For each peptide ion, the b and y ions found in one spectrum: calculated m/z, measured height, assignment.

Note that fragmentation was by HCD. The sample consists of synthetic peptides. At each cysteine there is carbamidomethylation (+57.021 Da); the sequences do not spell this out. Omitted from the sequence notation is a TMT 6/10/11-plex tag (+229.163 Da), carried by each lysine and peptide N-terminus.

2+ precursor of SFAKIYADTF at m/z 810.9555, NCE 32
[166.086, 1] <y1>
[267.134, 2] <y2>
[317.202, 7] <b1>
[464.271, 4] <b2>
[503.328, 18] <b5++>
[535.308, 5] <b3>
[584.860, 25] <b6++>
[620.379, 15] <b7++>
[677.892, 100] <b8++>
[728.416, 16] <b9++>
[892.566, 4] <b4>
[1005.650, 2] <b5>
[1086.603, 2] <y7>
[1157.640, 2] <y8>
[1168.713, 1] <b6>
[1304.709, 3] <y9>
[1354.777, 1] <b8>

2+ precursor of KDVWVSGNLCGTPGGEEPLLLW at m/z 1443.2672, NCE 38
[205.097, 15] <y1>
[318.181, 12] <y2>
[431.265, 2] <y3>
[544.349, 5] <y4>
[587.428, 30] <b1>
[641.402, 15] <y5>
[702.455, 100] <b2>
[801.523, 51] <b3>
[837.956, 23] <b11++>
[888.479, 44] <b12++>
[965.516, 5] <b14++>
[987.603, 59] <b4>
[994.027, 4] <b15++>
[1058.548, 5] <b16++>
[1086.671, 53] <b5>
[1110.583, 4] <y10>
[1123.070, 14] <b17++>
[1171.596, 4] <b18++>
[1173.703, 15] <b6>
[1228.138, 3] <b19++>
[1230.725, 8] <b7>
[1344.768, 34] <b8>
[1457.852, 13] <b9>
[1617.882, 5] <b10>
[1674.904, 6] <b11>
[1775.951, 6] <b12>

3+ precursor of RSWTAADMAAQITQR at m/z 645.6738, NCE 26
[175.119, 6] <y1>
[404.225, 12] <y3>
[451.756, 12] <b6++>
[509.269, 100] <b7++>
[517.309, 12] <y4>
[574.790, 24] <b8++>
[610.308, 35] <b9++>
[709.856, 18] <b11++>
[716.405, 18] <y6>
[766.398, 6] <b12++>
[787.442, 12] <y7>
[918.483, 18] <y8>

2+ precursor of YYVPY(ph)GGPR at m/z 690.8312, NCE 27
[175.119, 9] <y1>
[272.172, 27] <y2>
[329.193, 4] <y3>
[386.215, 5] <y4>
[393.234, 53] <b1>
[556.297, 59] <b2>
[629.244, 2] <y5>
[655.365, 100] <b3>
[726.297, 80] <y6>
[825.365, 40] <y7>
[988.429, 29] <y8>
[995.448, 6] <b5>
[1052.469, 4] <b6>
[1109.491, 14] <b7>
[1206.543, 6] <b8>

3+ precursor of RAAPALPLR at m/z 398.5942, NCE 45
[175.119, 100] <y1>
[193.132, 5] <y3++>
[193.639, 54] <b1++>
[229.158, 11] <b2++>
[264.676, 15] <b3++>
[288.203, 15] <y2>
[313.203, 34] <b4++>
[348.721, 34] <b5++>
[369.237, 43] <y7++>
[385.256, 40] <y3>
[386.271, 17] <b1>
[405.263, 5] <b6++>
[457.308, 6] <b2>
[498.340, 7] <y4>
[528.346, 7] <b3>
[569.377, 13] <y5>
[625.398, 10] <b4>
[666.430, 9] <y6>
[696.435, 22] <b5>
[737.467, 2] <y7>
[808.504, 3] <y8>
[809.519, 3] <b6>